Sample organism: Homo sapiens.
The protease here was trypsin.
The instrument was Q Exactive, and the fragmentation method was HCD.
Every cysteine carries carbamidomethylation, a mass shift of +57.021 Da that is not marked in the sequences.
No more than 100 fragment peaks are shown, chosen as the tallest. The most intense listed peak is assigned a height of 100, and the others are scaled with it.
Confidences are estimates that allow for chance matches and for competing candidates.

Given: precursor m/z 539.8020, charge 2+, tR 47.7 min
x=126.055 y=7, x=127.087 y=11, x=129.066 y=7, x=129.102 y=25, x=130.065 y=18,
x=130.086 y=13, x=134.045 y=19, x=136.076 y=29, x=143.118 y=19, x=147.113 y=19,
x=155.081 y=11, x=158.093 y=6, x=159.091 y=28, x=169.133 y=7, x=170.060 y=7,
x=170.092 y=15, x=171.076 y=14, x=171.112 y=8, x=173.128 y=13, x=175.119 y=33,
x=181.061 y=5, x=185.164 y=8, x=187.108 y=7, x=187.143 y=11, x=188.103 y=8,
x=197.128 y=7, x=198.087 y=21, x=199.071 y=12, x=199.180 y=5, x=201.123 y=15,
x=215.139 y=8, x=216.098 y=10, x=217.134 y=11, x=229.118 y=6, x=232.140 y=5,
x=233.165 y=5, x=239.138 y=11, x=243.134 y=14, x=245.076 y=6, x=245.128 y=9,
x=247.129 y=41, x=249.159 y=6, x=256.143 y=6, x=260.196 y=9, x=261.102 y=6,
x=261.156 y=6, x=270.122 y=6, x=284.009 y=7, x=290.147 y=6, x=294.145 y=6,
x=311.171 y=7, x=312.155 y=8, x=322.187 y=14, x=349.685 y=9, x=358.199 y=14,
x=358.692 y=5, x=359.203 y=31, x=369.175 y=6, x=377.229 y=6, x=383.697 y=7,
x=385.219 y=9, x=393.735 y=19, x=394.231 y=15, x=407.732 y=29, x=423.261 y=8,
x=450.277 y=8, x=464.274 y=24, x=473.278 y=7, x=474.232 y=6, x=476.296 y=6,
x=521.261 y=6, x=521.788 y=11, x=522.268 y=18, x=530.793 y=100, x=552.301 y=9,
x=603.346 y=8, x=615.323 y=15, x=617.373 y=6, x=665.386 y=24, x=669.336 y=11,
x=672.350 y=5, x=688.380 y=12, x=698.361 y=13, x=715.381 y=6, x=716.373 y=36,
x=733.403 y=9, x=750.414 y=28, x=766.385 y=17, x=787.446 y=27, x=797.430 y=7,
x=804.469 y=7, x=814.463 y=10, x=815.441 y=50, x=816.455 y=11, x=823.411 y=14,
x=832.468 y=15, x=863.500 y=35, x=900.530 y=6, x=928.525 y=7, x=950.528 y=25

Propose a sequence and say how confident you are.
QSLFRTVLD
Match confidence: 0.99

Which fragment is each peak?
134.045 y1; 247.129 y2; 603.346 y5; 750.414 y6; 863.500 y7; 950.528 y8; 216.098 b2; 733.403 b6; 832.468 b7; 473.278 b8(2+); 229.118 y2-H2O; 198.087 b2-H2O; 199.071 b2-NH3; 311.171 b3-H2O; 312.155 b3-NH3; 615.323 b5-NH3; 715.381 b6-H2O; 716.373 b6-NH3; 358.199 b6-H2O(2+); 358.692 b6-NH3(2+); 814.463 b7-H2O; 815.441 b7-NH3; 407.732 b7-H2O(2+); 928.525 b8-NH3; 464.274 b8-H2O(2+); 188.103 a2; 804.469 a7; 530.793 parent-H2O(2+); 173.128 int(SL-CO); 201.123 int(SL)

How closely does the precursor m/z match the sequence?
The calculated m/z is 539.7982, so the error is +7.0 ppm.